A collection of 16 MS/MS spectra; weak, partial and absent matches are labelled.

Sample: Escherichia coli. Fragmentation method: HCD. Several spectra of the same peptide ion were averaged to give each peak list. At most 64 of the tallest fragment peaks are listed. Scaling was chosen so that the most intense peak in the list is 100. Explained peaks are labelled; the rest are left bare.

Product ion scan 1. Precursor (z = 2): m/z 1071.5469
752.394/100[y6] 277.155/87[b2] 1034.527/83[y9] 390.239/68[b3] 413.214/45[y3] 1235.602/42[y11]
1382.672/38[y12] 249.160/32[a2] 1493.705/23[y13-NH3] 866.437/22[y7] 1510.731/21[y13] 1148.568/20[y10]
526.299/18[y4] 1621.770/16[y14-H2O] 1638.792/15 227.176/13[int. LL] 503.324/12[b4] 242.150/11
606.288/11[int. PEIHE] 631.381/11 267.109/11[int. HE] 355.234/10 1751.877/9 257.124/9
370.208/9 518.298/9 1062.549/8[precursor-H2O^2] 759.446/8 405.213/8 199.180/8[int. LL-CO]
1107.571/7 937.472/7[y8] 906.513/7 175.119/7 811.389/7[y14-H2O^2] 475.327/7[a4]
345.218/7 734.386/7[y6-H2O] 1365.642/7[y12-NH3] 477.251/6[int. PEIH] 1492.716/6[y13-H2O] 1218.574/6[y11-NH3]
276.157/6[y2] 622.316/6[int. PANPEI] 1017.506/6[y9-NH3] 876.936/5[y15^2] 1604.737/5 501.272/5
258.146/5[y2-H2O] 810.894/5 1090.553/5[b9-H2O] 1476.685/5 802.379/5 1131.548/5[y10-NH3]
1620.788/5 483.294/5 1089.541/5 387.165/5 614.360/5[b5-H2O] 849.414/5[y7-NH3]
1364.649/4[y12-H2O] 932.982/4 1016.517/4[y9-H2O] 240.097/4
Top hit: YLLLQ[Deamidated]QFSNPANPEIHEK
Match confidence: 98%

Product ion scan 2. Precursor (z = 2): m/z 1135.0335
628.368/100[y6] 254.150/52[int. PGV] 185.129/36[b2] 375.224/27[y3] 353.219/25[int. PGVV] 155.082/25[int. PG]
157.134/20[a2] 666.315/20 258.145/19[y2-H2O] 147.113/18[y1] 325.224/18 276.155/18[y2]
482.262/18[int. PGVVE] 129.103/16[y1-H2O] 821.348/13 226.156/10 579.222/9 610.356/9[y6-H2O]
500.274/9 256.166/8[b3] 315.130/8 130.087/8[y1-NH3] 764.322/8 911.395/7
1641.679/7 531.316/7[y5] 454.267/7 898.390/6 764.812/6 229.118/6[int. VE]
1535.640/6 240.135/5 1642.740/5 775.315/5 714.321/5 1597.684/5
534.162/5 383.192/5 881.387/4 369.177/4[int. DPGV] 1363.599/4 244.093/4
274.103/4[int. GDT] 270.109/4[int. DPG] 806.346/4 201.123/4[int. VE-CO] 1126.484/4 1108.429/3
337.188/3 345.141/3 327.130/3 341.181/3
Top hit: IAAGDTSNLGDTSTLADPGVVEK + a potassium ion in place of a proton (+37.956 Da) (site open)
Match confidence: 90%

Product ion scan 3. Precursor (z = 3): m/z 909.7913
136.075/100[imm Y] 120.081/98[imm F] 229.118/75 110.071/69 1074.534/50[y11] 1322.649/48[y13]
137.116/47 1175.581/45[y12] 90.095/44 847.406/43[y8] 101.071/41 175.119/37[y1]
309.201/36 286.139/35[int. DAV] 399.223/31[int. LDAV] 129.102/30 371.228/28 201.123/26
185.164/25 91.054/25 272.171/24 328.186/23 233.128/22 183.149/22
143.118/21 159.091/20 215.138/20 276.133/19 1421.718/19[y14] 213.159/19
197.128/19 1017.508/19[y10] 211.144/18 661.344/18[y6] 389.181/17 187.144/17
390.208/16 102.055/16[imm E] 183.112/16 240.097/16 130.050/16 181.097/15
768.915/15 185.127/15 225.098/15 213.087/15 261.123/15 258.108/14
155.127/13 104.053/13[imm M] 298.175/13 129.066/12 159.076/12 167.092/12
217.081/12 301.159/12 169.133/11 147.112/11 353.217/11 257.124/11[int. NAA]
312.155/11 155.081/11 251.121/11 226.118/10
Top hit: YTALMDGRLDAVVFTGGIGENAAMVR
Match confidence: 90%

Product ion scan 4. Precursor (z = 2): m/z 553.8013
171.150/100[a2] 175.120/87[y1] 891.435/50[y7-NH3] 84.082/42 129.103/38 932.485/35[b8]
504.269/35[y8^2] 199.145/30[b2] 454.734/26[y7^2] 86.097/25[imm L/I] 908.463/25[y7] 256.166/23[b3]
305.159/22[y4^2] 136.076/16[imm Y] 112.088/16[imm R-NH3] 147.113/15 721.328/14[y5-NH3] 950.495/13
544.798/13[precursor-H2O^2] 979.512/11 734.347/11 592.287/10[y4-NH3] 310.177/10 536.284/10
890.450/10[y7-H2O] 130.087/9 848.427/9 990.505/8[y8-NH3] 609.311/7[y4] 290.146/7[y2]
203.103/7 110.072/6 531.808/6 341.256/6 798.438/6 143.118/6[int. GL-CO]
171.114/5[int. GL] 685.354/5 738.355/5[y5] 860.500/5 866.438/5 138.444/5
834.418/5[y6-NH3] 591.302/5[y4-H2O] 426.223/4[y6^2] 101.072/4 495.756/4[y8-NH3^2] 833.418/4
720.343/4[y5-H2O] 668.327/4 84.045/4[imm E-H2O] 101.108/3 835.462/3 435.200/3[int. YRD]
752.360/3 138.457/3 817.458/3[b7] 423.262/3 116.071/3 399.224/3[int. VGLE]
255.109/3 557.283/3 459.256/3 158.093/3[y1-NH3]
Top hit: VVGLEYRDR
Match confidence: 99%

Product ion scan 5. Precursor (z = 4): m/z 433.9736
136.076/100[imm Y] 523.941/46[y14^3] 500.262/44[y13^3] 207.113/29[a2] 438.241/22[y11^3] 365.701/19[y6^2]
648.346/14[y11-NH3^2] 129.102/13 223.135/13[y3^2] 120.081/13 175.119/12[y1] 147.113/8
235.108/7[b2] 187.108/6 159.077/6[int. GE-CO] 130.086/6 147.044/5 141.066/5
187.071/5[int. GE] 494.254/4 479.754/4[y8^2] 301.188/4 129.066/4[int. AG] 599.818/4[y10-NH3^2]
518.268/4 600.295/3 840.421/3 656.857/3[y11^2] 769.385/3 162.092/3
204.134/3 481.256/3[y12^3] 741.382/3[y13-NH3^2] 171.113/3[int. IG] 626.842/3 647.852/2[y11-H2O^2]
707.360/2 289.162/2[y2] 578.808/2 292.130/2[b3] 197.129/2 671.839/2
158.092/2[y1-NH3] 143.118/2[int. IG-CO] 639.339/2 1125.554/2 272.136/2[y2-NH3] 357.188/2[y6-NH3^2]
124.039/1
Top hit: YAGEPTRVEIGDRNR
Match confidence: 99%

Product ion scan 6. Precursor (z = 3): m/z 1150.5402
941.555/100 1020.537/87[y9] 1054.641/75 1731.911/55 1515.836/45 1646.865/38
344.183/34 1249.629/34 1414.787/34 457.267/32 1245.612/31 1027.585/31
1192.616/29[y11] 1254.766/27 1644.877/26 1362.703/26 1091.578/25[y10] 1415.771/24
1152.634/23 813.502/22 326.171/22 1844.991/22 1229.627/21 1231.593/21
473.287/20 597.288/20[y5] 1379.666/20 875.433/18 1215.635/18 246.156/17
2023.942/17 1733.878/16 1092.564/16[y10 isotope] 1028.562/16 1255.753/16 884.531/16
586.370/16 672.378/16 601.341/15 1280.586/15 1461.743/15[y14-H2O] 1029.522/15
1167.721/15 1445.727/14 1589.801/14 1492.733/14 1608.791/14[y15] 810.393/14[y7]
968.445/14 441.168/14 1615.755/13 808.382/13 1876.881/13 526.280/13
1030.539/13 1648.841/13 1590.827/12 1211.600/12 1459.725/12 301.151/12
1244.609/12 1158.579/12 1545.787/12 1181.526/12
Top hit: YSTDYVFPGTGEIPWQETDATAPLNVYGETK
Match confidence: 60%

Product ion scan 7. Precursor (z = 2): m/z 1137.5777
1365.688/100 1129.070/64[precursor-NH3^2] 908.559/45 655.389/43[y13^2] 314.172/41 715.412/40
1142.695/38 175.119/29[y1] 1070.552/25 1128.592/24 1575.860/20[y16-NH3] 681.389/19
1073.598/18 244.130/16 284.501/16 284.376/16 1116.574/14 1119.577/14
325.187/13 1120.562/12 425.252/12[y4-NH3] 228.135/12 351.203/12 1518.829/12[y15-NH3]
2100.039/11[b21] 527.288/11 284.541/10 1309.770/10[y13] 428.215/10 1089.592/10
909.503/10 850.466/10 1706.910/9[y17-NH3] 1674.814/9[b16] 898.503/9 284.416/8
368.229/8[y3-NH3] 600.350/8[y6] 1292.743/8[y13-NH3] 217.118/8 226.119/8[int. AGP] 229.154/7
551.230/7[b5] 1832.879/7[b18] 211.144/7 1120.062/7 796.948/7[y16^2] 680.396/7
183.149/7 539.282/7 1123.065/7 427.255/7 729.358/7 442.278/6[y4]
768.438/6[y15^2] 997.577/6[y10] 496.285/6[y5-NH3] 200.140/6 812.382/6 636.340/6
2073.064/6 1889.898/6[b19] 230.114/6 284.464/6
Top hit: YMANAMGPEGVRVNAISAGPIR
Match confidence: 90%

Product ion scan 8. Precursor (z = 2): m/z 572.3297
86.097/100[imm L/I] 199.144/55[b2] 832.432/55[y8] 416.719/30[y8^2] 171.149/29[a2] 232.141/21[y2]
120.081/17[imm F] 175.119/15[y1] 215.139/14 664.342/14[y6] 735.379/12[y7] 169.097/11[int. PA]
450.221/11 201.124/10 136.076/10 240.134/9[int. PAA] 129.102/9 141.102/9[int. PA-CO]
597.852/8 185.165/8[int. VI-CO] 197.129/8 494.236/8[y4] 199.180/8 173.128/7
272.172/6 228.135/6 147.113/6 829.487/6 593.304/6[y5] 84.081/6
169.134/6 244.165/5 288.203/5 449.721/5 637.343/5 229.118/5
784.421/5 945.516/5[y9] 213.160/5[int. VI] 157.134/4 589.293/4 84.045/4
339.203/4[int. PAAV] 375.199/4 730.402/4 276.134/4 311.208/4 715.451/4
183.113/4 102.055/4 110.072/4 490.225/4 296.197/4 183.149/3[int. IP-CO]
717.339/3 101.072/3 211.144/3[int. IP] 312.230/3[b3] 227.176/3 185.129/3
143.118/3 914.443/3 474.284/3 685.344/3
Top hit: VVIPAAVFDGR
Match confidence: 99%

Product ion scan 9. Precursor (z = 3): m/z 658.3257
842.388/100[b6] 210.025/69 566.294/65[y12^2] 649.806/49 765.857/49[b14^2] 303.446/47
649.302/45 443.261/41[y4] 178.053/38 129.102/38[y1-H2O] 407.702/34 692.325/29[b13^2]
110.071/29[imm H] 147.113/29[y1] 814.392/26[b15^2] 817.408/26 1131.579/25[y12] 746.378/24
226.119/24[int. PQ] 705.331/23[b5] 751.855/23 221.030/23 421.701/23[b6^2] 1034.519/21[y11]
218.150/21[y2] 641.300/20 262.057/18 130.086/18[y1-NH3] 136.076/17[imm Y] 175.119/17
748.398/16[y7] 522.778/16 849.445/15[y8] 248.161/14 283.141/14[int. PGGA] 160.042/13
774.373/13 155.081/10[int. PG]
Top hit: YRQEQHPGGATTGFPQAK
Match confidence: 99%

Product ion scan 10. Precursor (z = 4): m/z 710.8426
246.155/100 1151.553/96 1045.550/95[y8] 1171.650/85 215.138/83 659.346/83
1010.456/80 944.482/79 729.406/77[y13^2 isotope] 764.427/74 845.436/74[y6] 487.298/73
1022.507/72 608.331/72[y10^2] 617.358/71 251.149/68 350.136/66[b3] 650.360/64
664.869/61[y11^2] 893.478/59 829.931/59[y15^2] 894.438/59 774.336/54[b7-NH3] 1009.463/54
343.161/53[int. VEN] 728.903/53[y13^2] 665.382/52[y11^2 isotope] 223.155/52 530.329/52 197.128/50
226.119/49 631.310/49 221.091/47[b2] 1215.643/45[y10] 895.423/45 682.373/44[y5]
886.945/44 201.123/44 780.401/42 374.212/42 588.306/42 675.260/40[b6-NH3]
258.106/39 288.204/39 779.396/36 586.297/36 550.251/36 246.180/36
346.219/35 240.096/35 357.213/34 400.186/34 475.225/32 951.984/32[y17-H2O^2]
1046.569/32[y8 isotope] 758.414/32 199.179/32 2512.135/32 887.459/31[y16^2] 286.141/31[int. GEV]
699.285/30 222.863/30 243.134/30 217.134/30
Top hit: YGEVENVEFN[Deamidated]SDGALGITVYHQNRK
Match confidence: 50%
Close rivals: YGEVEN[Deamidated]VEFNSDGALGITVYHQNRK, probability 40%

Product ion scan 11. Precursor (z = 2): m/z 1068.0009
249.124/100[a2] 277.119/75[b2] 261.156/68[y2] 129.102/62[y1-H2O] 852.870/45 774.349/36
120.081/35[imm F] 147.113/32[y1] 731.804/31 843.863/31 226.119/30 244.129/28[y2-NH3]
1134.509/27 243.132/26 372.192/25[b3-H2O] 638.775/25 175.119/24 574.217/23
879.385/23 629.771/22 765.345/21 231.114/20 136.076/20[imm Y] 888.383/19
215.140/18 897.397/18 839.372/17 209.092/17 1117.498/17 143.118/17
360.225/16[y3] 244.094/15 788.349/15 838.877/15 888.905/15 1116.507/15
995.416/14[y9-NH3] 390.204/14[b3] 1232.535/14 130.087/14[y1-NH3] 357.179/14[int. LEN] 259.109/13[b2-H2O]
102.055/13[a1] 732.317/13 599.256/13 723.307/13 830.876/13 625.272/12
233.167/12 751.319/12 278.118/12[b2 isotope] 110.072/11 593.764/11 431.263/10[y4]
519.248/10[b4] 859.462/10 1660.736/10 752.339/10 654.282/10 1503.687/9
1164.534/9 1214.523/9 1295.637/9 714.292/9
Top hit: EFLENYLLTDEGLEAVNK with a potassium ion in place of a proton (+37.956 Da); the site is not settled
Match confidence: 90%

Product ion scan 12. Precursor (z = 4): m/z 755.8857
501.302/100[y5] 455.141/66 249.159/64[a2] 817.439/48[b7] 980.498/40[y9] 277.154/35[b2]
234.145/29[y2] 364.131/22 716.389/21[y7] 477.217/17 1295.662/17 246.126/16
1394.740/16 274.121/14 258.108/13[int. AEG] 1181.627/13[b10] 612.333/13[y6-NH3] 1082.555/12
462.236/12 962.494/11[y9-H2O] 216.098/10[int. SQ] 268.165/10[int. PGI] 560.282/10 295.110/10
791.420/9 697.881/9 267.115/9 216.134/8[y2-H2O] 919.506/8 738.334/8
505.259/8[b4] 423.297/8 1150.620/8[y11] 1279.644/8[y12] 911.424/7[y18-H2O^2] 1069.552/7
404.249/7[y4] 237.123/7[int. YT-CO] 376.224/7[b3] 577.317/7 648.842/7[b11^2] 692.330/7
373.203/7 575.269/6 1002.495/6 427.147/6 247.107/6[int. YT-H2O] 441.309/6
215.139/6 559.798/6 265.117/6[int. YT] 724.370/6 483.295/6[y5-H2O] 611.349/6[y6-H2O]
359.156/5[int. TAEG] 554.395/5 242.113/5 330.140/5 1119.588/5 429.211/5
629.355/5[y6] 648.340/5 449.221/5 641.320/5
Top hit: YIVEVVNHNLN[Deamidated]VSSTAEGLYTSQPGISK
Match confidence: 70%
Close rivals: YIVEVVNHN[Deamidated]LNVSSTAEGLYTSQPGISK, probability 15%; YIVEVVN[Deamidated]HNLNVSSTAEGLYTSQPGISK, probability 15%

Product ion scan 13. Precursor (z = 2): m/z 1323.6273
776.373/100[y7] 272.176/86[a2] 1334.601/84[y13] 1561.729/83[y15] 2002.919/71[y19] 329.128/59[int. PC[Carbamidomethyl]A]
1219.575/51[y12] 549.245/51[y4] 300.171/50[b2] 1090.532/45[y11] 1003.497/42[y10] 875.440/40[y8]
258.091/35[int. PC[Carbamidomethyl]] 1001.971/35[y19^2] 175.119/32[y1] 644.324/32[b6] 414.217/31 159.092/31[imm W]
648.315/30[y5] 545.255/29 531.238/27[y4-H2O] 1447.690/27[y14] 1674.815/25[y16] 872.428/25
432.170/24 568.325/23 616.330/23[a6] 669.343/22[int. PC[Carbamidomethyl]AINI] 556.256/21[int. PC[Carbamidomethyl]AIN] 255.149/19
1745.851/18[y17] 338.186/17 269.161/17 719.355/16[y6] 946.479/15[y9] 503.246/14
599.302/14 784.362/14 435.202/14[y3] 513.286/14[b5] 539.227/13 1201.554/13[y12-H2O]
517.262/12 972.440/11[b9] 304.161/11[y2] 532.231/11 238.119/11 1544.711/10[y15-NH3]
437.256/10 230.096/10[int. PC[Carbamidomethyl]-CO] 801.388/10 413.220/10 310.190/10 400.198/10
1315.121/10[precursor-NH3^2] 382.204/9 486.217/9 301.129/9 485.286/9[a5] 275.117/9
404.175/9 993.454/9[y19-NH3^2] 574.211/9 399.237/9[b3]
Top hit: WIVGGMPC[Carbamidomethyl]AINIDESGAVGAVNMER
Match confidence: 99%

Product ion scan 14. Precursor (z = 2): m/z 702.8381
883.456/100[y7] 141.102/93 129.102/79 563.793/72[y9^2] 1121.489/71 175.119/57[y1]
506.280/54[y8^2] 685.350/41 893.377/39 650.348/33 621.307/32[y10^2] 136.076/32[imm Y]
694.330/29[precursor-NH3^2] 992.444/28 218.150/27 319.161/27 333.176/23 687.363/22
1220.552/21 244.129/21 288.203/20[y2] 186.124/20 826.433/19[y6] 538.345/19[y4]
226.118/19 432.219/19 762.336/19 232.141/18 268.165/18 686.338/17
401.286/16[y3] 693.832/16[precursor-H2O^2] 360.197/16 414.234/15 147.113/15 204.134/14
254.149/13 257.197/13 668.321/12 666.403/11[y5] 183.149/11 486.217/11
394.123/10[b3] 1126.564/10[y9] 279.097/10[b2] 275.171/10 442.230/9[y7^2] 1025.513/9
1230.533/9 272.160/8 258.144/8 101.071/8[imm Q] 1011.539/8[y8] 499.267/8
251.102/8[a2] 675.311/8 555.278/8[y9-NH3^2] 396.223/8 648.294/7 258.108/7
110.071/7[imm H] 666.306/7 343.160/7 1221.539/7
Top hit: YDDKGC[Carbamidomethyl]QHLLR
Match confidence: 99%

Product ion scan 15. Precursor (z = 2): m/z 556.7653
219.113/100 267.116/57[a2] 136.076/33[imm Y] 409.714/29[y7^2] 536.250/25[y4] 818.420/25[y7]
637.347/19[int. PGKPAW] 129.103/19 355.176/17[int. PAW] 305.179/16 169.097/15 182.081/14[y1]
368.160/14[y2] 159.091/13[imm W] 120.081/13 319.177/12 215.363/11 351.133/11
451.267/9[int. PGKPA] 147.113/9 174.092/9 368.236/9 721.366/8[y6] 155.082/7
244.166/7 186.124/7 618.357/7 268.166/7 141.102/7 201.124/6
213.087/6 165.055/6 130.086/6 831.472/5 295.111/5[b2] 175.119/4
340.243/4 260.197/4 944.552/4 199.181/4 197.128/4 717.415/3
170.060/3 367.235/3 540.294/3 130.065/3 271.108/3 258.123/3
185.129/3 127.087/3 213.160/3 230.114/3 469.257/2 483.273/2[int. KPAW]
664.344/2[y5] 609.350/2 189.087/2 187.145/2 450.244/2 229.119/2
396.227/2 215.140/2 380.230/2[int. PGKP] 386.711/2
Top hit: YMPGKPAWY
Match confidence: 99%

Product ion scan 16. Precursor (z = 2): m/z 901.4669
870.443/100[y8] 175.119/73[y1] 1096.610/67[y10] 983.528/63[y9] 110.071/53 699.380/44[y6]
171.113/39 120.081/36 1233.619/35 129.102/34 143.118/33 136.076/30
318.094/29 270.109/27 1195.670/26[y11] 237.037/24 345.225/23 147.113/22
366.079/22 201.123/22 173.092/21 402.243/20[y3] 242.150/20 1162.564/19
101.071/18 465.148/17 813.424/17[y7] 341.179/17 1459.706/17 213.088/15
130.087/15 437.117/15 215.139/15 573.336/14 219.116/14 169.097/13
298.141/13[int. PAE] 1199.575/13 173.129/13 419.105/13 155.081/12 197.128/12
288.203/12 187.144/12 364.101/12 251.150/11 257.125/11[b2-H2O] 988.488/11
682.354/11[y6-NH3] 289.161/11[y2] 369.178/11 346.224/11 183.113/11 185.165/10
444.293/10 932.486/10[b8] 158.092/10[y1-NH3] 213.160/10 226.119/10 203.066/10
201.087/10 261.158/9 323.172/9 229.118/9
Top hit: [Benzoyl]-GIATC[Carbamidomethyl]VLLGNPAEINR
Match confidence: 99%